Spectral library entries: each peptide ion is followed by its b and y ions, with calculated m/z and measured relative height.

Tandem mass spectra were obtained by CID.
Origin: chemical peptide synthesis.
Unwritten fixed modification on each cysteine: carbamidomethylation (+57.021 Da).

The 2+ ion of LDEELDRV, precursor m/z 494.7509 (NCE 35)
229.12 64 b2
274.19 22 y2
358.16 23 b3
380.70 11 y6++
389.21 67 y3
436.21 62 b7++
438.21 6 y7++
487.20 27 b4
502.30 67 y4
600.29 18 b5
631.34 50 y5
715.31 8 b6
760.38 100 y6
871.42 20 b7
875.41 23 y7

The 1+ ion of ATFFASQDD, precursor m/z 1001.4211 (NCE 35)
320.16 1 b3
377.13 3 y3
464.16 12 y4
467.23 7 b4
535.20 20 y5
538.27 32 b5
625.30 18 b6
682.27 32 y6
753.36 54 b7
829.34 32 y7
868.38 100 b8
930.38 2 y8

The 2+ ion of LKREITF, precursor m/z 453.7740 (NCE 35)
166.09 49 y1
242.19 14 b2
267.13 46 y2
320.71 10 b5++
333.18 2 y5++
371.23 100 b6++
380.22 73 y3
397.23 28 y6++
398.29 11 b3
509.26 3 y4
527.33 15 b4
640.41 76 b5
665.36 71 y5
741.46 22 b6
793.46 7 y6

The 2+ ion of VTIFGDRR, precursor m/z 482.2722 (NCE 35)
175.12 25 y1
201.12 5 b2
252.14 1 y4++
314.21 12 b3
325.67 6 y5++
331.22 100 y2
382.21 12 y6++
432.74 29 y7++
446.25 2 y3
461.28 6 b4
503.27 4 y4
633.32 53 b6
650.34 6 y5
763.42 2 y6
789.43 9 b7

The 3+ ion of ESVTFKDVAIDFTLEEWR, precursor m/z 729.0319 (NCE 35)
316.15 1 b3
346.68 1 b6++
361.20 41 y2
366.69 3 y5++
404.20 1 b7++
417.20 8 b4
453.73 3 b8++
489.25 8 b9++
490.24 54 y3
490.75 20 y7++
545.79 16 b10++
548.26 7 y8++
564.27 4 b5
603.31 31 b11++
604.80 11 y9++
619.28 100 y4
640.32 3 y10++
676.84 20 b12++
689.85 2 y11++
692.36 6 b6
747.37 1 y12++
783.91 27 b14++
807.39 3 b7
811.41 4 y13++
833.42 44 y6
848.43 35 b15++
884.95 4 y14++
906.46 6 b8
912.95 42 b16++
935.47 9 y15++
977.49 14 b9
980.48 20 y7
985.01 5 y16++
1005.99 31 b17++
1028.52 4 y17++
1090.58 18 b10
1095.51 20 y8
1205.60 8 b11
1208.59 4 y9
1352.67 2 b12
1453.72 2 b13

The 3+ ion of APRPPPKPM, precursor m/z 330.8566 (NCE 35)
169.10 2 b2
211.63 12 b4++
247.11 7 y2
260.16 10 b5++
285.16 5 y5++
308.68 11 b6++
325.20 13 b3
372.73 3 b7++
375.21 2 y3
411.74 23 y7++
421.26 4 b8++
422.25 11 b4
460.26 100 y8++
472.26 41 y4
569.31 3 y5

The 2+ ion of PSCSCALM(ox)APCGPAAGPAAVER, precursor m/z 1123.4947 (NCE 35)
403.23 1 y3
474.27 3 y4
642.36 4 y6
663.22 2 b6
699.38 10 y7
770.42 4 y8
776.31 4 b7
792.39 3 y16++
841.45 2 y9
923.34 6 b8
938.51 6 y10
951.44 100 y19++
994.38 12 b9
995.53 6 y11
1074.97 2 y21++
1091.43 26 b10
1155.56 3 y12
1251.46 1 b11
1252.61 57 y13
1308.48 2 b12
1323.65 22 y14
1470.68 11 y15
1476.57 3 b14
1547.61 7 b15
1583.77 7 y16
1604.63 2 b16
1654.80 2 y17
1772.72 2 b18
1843.76 2 b19
1901.87 1 y19
1942.83 2 b20

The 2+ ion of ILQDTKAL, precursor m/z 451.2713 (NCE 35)
132.10 2 y1
203.14 6 y2
227.18 42 b2
331.23 4 y3
338.19 28 y6++
350.21 1 b6++
355.23 15 b3
385.72 8 b7++
394.73 10 y7++
432.28 12 y4
470.26 5 b4
547.31 32 y5
571.31 4 b5
675.37 100 y6
699.40 9 b6
770.44 16 b7
788.45 9 y7

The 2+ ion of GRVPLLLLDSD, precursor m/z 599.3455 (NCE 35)
214.13 2 b2
221.08 13 y2
313.20 9 b3
318.71 1 b6++
336.10 19 y3
375.26 7 b7++
431.80 28 b8++
449.19 38 y4
489.31 16 b9++
523.34 23 b5
532.83 100 b10++
562.27 24 y5
570.83 5 y10++
636.42 38 b6
675.36 17 y6
749.50 92 b7
862.59 76 b8
885.49 13 y8
977.61 29 b9
984.56 2 y9

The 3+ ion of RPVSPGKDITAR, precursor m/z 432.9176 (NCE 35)
175.12 6 y1
246.16 4 y2
254.16 4 b2
347.20 39 y3
352.21 13 y6++
353.23 15 b3
361.72 7 b7++
380.72 3 y7++
419.23 36 b8++
440.26 27 b4
460.29 45 y4
472.76 5 y9++
475.77 8 b9++
522.30 1 y10++
526.30 2 b10++
537.31 1 b5
561.82 4 b11++
570.82 16 y11++
575.31 100 y5
594.34 52 b6
703.41 4 y6
722.43 7 b7
760.43 6 y7
837.46 2 b8
857.48 2 y8